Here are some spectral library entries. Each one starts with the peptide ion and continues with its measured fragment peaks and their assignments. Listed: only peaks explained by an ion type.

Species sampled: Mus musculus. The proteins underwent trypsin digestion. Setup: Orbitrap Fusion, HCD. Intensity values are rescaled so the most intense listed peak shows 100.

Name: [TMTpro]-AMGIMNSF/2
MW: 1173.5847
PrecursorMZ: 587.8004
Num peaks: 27
104.05 27 imm. M
120.08 11 imm. F
166.09 19 y1
174.09 4 internal NS-CO
184.07 1 internal NS-H2O
202.08 14 internal NS
235.11 9 y2-H2O
246.09 10 internal MN
253.12 16 y2
305.21 3 intact tag
315.11 2 internal MNS-H2O
333.12 2 internal MNS
348.26 6 a1
349.15 5 y3-H2O
350.14 7 y3-NH3
367.16 1 y3
376.25 20 b1
479.30 2 a2
481.17 1 y4-NH3
507.29 18 b2
536.32 1 a3
564.32 100 b3
649.40 35 a4
677.40 86 b4
780.44 4 a5
808.44 23 b5
922.48 6 b6
Match confidence: 0.99

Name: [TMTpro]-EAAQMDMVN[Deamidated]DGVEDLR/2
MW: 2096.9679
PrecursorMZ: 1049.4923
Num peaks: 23
112.09 4 imm. R-NH3
157.10 3 internal GV
158.09 4 y1-NH3
175.12 22 y1
271.18 7 y2-NH3
288.20 100 y2
305.22 7 intact tag
403.23 9 y3
406.26 6 a1
434.26 24 b1
505.30 14 b2
576.33 11 b3
671.34 5 y6-NH3
688.36 62 y6
704.39 16 b4
803.39 44 y7
918.42 27 y8
950.46 25 b6
1081.50 10 b7
1148.53 15 y10
1180.57 6 b8
1295.59 7 b9
1664.74 5 y15
Match confidence: 0.99

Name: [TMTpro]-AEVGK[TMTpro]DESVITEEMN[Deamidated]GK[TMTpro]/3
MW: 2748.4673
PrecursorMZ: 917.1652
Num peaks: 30
259.09 3 internal EE
305.22 17 intact tag
348.26 4 a1
360.14 6 internal TEE
376.25 12 b1
451.32 33 y1
505.30 21 b2
508.34 100 y2
547.35 8 b5^2+
604.37 13 b3
604.86 23 b6^2+
623.37 48 y3
669.38 17 b7^2+
712.90 35 b8^2+
753.43 12 b9-H2O^2+
754.41 24 y4
762.43 40 b9^2+
818.98 29 b10^2+
860.50 8 b11-H2O^2+
869.50 8 b11^2+
883.46 9 y5
911.16 7 p-H2O^3+
911.49 14 p-NH3^3+
925.02 5 b12-H2O^2+
934.03 11 b12^2+
998.54 20 b13^2+
1012.50 12 y6
1113.54 23 y7
1121.58 14 b15^2+
1226.63 10 y8
Match confidence: 0.99

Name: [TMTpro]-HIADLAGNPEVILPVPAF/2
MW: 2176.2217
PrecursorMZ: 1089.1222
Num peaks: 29
120.08 7 imm. F
141.10 26 internal PA-CO
169.10 59 internal PA
169.13 12 internal PV-CO
197.13 12 internal PV
199.11 11 internal PE-CO
211.14 7 internal LP
227.10 30 internal PE
237.12 12 y2
305.21 6 intact tag
326.17 34 internal PEV
334.18 100 y3
442.28 30 b1
527.36 8 a2
530.30 6 y5
555.36 19 b2
597.33 9 b9^2+
626.40 10 b3
653.34 26 b10-NH3^2+
661.86 72 b10^2+
702.88 12 b11-NH3^2+
711.39 10 b11^2+
711.89 17 b11^2+ M+1
741.42 31 b4
854.51 21 b5
925.55 27 b6
982.57 15 b7
1096.61 85 b8
1421.77 7 b11
Match confidence: 0.99

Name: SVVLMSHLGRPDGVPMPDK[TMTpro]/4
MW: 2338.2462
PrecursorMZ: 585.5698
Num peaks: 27
110.07 10 imm. H
159.11 49 a2
185.09 11 internal PD-CO
185.17 6 internal VL-CO
187.11 54 b2
213.09 8 internal PD
213.16 6 internal VL
286.18 44 b3
305.22 13 intact tag
332.21 75 y3^2+
399.26 13 b4
451.32 88 y1
540.80 10 b10^2+
566.35 71 y2
645.39 4 y3-H2O
646.84 10 b12^2+
647.35 12 b12^2+ M+1
663.40 100 y3
675.36 64 b13^2+
724.89 74 b14^2+
751.42 5 y18^3+
754.39 6 b7
773.42 8 b15^2+
838.94 6 b16^2+
867.48 7 b8
1080.60 8 b10
1349.70 6 b13
Match confidence: 0.99